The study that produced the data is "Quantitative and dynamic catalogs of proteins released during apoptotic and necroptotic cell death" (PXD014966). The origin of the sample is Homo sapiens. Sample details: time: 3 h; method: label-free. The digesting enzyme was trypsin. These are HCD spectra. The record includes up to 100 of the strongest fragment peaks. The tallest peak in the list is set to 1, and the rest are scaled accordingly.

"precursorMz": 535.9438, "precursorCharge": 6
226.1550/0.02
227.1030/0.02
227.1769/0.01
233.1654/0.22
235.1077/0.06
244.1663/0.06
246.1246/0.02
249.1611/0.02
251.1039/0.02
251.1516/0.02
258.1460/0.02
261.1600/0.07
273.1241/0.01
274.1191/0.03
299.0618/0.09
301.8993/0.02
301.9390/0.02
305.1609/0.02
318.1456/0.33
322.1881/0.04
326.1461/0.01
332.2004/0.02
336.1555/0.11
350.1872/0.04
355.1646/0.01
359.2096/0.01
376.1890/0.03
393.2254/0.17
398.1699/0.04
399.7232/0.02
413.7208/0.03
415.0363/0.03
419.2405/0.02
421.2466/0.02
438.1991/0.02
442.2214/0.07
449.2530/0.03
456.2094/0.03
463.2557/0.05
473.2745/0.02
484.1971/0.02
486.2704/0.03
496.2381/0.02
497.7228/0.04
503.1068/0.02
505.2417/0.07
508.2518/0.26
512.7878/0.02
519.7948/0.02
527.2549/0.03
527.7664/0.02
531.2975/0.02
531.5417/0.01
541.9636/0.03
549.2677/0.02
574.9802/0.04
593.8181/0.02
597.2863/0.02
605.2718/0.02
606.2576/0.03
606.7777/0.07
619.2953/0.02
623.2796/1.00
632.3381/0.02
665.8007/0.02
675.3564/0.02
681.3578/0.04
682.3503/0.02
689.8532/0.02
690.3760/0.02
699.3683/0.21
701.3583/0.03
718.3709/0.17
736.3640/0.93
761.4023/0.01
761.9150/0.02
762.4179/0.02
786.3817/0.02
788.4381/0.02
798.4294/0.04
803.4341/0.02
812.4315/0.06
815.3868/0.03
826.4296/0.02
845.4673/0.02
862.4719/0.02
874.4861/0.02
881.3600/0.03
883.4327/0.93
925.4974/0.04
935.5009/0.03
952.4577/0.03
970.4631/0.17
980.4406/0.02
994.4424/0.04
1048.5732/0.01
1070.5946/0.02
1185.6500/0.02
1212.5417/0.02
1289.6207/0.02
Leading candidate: AFLM(ox)QHAPANDYLVTSHIHLHVPEGATPK, 0.90
Formula: C145H220N40O41S | Monoisotopic mass: 3209.6080 Da | Mass error: +3.5 ppm | Bonds covered: 14 of 28 | Protein: Lon protease homolog, mitochondrial (LONP1, P36776) | Position in protein: 823-851 | Order not fixed by the main ion series: A1-L3, M4-A7, P8-N10, Y12-L13, S16-I18, P23-E24, G25-T27, P28-K29
Marked peaks: {"y(2)-18": 226.16, "y(2)": 244.17, "b(3)": 332.20, "y(7)^2+": 350.19, "y(8)^2+": 399.72, "y(5)": 473.27, "y(15)^3+": 541.96, "b(10)^2+": 549.27, "y(16)^3+": 574.98, "b(11)^2+": 606.78, "y(7)-18": 681.36, "y(7)-17": 682.35, "y(7)": 699.37, "y(14)^2+": 761.92, "y(14)^2+ isotope": 762.42, "y(8)": 798.43, "y(15)-18^2+": 803.43, "y(15)^2+": 812.43, "b(7)": 815.39, "y(9)": 935.50, "y(10)": 1048.57, "y(11)": 1185.65, "b(11)": 1212.54}
Probable second peptide in the scan: TSFLDDAFR (2+), giving y(2) 322.19, b(3) 336.16, y(3) 393.23, y(4) 508.25, y(5) 623.28, y(6) 736.36, y(7) 883.43, y(8) 970.46